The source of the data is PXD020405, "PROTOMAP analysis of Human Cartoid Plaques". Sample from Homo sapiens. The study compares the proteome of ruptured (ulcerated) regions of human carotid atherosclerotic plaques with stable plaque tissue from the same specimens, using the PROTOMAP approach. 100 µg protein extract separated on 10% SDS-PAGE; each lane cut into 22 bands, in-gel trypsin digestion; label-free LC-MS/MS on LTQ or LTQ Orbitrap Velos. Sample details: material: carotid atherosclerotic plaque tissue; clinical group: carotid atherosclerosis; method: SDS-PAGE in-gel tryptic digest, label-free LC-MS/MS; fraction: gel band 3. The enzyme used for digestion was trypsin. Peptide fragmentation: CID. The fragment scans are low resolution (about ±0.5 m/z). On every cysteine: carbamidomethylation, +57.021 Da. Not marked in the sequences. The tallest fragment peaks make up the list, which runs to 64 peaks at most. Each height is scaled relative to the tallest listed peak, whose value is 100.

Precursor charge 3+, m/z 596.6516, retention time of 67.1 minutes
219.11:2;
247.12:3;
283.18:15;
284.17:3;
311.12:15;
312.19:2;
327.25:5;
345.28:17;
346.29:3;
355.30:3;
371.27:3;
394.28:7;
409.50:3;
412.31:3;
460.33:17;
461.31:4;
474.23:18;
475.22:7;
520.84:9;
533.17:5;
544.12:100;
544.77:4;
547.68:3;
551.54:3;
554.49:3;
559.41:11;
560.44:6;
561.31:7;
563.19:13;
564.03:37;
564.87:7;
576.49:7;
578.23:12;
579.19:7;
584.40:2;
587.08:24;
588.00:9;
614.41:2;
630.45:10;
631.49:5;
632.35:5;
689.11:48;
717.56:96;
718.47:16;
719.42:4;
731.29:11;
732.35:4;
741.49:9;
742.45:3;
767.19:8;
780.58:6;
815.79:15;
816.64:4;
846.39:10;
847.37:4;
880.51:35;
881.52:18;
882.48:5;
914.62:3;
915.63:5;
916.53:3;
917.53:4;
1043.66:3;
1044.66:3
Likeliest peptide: TGPVGPQGPAGKP[Oxidation]GPEGLR (likely) / TGPVGPQGPAGKPGP[Oxidation]EGLR (unlikely)
Protein: Collagen alpha-1(XI) chain (COL11A1, P12107); Protein's organism: Homo sapiens; Precursor neutral mass: 1786.933 Da
Fragment assignments for the leading candidate: 345.28 = y3; 474.23 = y4; 741.49 = y7; 576.49 = y12++; 689.11 = y14++; 717.56 = y15++; 767.19 = y16++; 815.79 = y17++; 544.12 = y17+++; 563.19 = y18+++; 355.30 = b4; 412.31 = b5; 460.33 = b11++; 394.28 = b5-H2O; 475.22 = y4 isotope; 742.45 = y7 isotope